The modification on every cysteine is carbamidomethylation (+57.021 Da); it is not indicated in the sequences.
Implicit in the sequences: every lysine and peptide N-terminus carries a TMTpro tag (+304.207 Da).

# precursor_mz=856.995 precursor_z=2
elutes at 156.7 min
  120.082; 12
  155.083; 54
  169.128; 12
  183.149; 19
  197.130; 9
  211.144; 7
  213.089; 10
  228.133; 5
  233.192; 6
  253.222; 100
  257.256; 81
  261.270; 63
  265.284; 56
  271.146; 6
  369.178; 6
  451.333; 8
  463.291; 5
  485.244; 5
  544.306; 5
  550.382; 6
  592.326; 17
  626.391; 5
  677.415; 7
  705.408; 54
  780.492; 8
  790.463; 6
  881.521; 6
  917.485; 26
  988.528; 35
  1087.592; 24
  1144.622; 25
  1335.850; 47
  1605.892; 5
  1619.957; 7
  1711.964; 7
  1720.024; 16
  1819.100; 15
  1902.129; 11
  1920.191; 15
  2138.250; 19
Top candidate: SAELPDAVGPIVQL (confident)
Modified residues: only the fixed ones
Explained intensity: 24%
Cleavage: one end was not made by the enzyme
Order not fixed by the main ion series: S1-A2, P5-D6, P10-L14
Ions assigned: 228.133 int. AVG, 463.291 b2, 592.326 b3, 626.391 y6, 677.415 a4, 705.408 b4, 917.485 b6, 988.528 b7, 1087.592 b8, 1144.622 b9

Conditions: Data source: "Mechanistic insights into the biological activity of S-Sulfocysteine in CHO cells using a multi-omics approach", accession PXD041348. Derived from Cricetulus griseus. The study examines how S-sulfocysteine, a cysteine derivative used in feeds, is taken up and metabolized by antibody-producing CHO-K1 GS cells during a fed-batch process. Cells fed cysteine or S-sulfocysteine were sampled over culture days for metabolomics and TMT-based proteomics. These runs are high-pH fractions of one TMT-multiplexed day-10 proteome sample. Experimental condition: run type: fraction series; strain: CHO-K1 GS; material: cells; extract: tryptic peptides, high pH reversed-phase fraction; fraction: fraction 2. The digest was prepared with trypsin. Data were collected on timsTOF Pro.